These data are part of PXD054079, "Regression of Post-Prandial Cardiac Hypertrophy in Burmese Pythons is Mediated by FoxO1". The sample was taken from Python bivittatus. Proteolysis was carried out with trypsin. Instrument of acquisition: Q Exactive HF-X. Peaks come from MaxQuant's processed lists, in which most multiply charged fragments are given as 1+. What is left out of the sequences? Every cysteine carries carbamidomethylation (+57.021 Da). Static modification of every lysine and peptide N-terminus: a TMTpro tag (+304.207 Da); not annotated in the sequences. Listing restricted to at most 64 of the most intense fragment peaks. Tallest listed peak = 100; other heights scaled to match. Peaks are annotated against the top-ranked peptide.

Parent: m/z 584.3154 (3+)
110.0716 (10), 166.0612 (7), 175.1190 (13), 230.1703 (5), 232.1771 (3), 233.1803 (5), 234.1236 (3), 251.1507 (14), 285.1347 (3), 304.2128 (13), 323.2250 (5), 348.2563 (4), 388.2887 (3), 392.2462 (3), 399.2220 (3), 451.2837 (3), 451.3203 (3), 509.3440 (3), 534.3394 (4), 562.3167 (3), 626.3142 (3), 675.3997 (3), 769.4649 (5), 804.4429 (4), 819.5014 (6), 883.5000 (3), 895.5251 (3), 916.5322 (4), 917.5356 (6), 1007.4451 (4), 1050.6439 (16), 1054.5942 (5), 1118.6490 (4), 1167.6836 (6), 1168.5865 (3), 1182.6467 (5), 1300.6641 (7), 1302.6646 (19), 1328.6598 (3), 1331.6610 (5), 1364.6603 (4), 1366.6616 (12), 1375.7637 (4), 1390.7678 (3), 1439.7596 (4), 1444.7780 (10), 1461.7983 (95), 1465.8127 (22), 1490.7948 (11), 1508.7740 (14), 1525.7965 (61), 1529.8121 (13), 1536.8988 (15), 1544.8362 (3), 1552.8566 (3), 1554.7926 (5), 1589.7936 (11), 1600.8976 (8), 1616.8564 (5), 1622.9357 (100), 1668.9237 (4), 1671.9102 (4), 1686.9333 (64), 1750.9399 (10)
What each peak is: 175.1190 -> y1, 304.2128 -> y2^2, 883.5000 -> y4, 392.2462 -> b1, 626.3142 -> b3, 819.5014 -> y4-64, 562.3167 -> b3-64, 675.3997 -> b4-64, 804.4429 -> b5-64, 451.2837 -> a2, 1750.9399 -> p
Best candidate: SSM[+15.9949]LEM[+15.9949]EKR
P(correct): 90%
Precursor error: -0.4 ppm | Explained intensity: 9% | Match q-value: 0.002 | From protein: Protein phosphatase 1 regulatory subunit (PPP1R12B, A0A9F5N2M2) | Species: Python bivittatus